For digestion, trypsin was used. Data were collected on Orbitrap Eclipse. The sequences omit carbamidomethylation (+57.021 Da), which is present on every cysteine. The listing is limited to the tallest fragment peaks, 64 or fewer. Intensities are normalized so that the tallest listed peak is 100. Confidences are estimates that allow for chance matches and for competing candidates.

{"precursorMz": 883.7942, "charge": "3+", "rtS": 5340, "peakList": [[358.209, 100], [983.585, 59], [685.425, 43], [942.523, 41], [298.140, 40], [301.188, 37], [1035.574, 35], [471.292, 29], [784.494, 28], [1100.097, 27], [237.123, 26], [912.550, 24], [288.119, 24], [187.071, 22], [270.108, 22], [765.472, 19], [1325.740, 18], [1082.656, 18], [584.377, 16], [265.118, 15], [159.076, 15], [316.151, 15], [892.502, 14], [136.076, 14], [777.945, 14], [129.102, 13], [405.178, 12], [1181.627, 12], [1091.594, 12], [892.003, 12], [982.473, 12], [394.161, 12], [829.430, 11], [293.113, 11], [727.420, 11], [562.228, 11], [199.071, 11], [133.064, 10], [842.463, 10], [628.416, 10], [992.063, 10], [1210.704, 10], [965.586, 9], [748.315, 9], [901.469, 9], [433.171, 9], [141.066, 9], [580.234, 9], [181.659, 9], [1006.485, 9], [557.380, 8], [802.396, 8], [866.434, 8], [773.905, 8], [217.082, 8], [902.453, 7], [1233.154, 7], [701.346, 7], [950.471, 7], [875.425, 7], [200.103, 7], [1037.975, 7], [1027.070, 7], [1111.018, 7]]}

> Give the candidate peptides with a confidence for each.
GETYESVTVETKDQVAQVTLIGPGK
ID confidence: 99%

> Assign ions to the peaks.
129.102 [y1-H2O], 136.076 [immonium Y], 159.076 [a2], 187.071 [b2], 199.071 [int ES-H2O], 200.103 [int AQ], 217.082 [int ES], 237.123 [int TY-CO], 265.118 [int TY], 270.108 [b3-H2O], 288.119 [b3], 293.113 [int YE], 298.140 [int ESV-H2O], 301.188 [y3], 316.151 [int ESV], 358.209 [y4], 394.161 [int ETY], 433.171 [b4-H2O], 471.292 [y5], 584.377 [y6], 685.425 [y7], 727.420 [y14++], 748.315 [b7-H2O], 777.945 [y15++], 784.494 [y8], 842.463 [y16++], 892.003 [y17++], 892.502 [y17++ 13C], 912.550 [y9], 942.523 [y18++], 965.586 [y10-H2O], 983.585 [y10], 992.063 [y19++], 1027.070 [y20-NH3++], 1035.574 [y20++], 1082.656 [y11], 1091.594 [y21-NH3++], 1100.097 [y21++], 1181.627 [y22++], 1210.704 [y12], 1325.740 [y13]

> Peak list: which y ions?
y3, y4, y5, y6, y7, y8, y9, y10, y11, y12, y13, y14, y15, y16, y17, y18, y19, y20, y21 and y22.

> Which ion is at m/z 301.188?
The peak at m/z 301.188 is the ion y3, which here means the last 3 residues (PGK), charge 1+.